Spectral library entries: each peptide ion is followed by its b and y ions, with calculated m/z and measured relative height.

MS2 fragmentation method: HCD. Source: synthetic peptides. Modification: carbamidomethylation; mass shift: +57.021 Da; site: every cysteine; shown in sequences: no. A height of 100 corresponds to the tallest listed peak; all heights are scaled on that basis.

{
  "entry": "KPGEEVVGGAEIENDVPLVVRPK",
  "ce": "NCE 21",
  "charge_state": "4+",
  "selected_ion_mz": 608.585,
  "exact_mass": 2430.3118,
  "ms2": [[244.166,2,"y2"],[320.669,5,"b6^2+"],[370.203,10,"b7^2+"],[398.714,6,"b8^2+"],[400.267,2,"y3"],[404.774,19,"y7^2+"],[412.219,1,"b4"],[422.579,2,"y11^3+"],[427.224,6,"b9^2+"],[454.308,5,"y8^2+"],[460.273,16,"y12^3+"],[462.743,13,"b10^2+"],[499.335,3,"y4"],[503.287,8,"y13^3+"],[511.821,5,"y9^2+"],[526.966,12,"y14^3+"],[527.264,32,"b11^2+"],[541.262,9,"b5"],[545.974,10,"y15^3+"],[564.981,33,"y16^3+"],[568.843,27,"y10^2+"],[583.806,11,"b12^2+"],[598.004,20,"y17^3+"],[633.364,100,"y11^2+"],[640.330,76,"b6"],[648.328,5,"b13^2+"],[689.906,99,"y12^2+"],[705.349,1,"b14^2+"],[711.488,1,"y6"],[739.398,42,"b7"],[754.428,73,"y13^2+"],[762.862,6,"b15^2+"],[789.946,14,"y14^2+"],[796.420,18,"b8"],[808.540,18,"y7"],[812.397,1,"b16^2+"],[818.457,24,"y15^2+"],[846.968,98,"y16^2+"],[853.441,18,"b9"],[896.502,7,"y17^2+"],[907.609,1,"y8"],[924.479,15,"b10"],[1053.521,17,"b11"]]
}

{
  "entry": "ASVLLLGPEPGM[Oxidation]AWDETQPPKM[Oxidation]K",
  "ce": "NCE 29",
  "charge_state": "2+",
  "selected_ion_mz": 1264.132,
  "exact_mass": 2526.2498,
  "ms2": [[258.145,12,"b3"],[294.148,5,"y2"],[371.229,48,"b4"],[484.313,45,"b5"],[519.296,8,"y4"],[597.397,8,"b6"],[616.349,100,"y5"],[654.419,8,"b7"],[744.407,2,"y6"],[824.379,15,"y14^2+"],[845.455,5,"y7"],[880.514,4,"b9"],[937.427,11,"y16^2+"],[965.937,11,"y17^2+"],[974.498,9,"y8"],[1089.525,4,"y9"],[1647.750,11,"y14"],[1930.867,6,"y17"]]
}

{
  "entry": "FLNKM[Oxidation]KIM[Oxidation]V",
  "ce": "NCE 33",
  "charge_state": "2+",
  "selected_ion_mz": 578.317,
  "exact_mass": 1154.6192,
  "ms2": [[261.160,87,"b2"],[265.122,100,"y2"],[375.203,31,"b3"],[378.206,25,"y3"],[446.260,37,"b7^2+"],[448.241,54,"y7^2+"],[504.783,51,"y8^2+"],[506.301,42,"y4"],[519.777,26,"b8^2+"],[653.336,57,"y5"],[778.428,36,"b6"],[781.431,43,"y6"],[891.512,26,"b7"],[895.474,86,"y7"]]
}

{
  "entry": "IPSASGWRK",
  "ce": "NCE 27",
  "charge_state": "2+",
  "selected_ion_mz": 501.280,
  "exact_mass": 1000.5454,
  "ms2": [[147.113,3,"y1"],[211.144,5,"b2"],[298.176,1,"b3"],[396.212,5,"y7^2+"],[428.227,1,"b8^2+"],[444.738,100,"y8^2+"],[546.315,2,"y4"],[633.347,6,"y5"],[704.384,5,"y6"],[791.416,19,"y7"],[888.469,9,"y8"]]
}

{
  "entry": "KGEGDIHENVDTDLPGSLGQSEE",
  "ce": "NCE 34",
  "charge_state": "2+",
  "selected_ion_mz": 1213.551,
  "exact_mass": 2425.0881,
  "ms2": [[148.060,8,"y1"],[186.124,3,"b2"],[277.103,4,"y2"],[315.166,6,"b3"],[364.135,19,"y3"],[372.188,2,"b4"],[487.215,20,"b5"],[492.194,6,"y4"],[549.215,8,"y5"],[597.773,5,"b11^2+"],[600.299,12,"b6"],[648.297,3,"b12^2+"],[662.299,8,"y6"],[705.810,47,"b13^2+"],[737.358,27,"b7"],[749.331,4,"y7"],[762.352,20,"b14^2+"],[806.353,3,"y8"],[810.879,2,"b15^2+"],[839.389,5,"b16^2+"],[866.400,25,"b8"],[882.905,6,"b17^2+"],[903.405,100,"y9"],[939.447,2,"b18^2+"],[967.958,2,"b19^2+"],[980.443,13,"b9"],[1016.490,8,"y10"],[1031.987,2,"b20^2+"],[1079.512,19,"b10"],[1194.539,12,"b11"],[1295.586,3,"b12"],[1410.613,23,"b13"],[1523.697,13,"b14"]]
}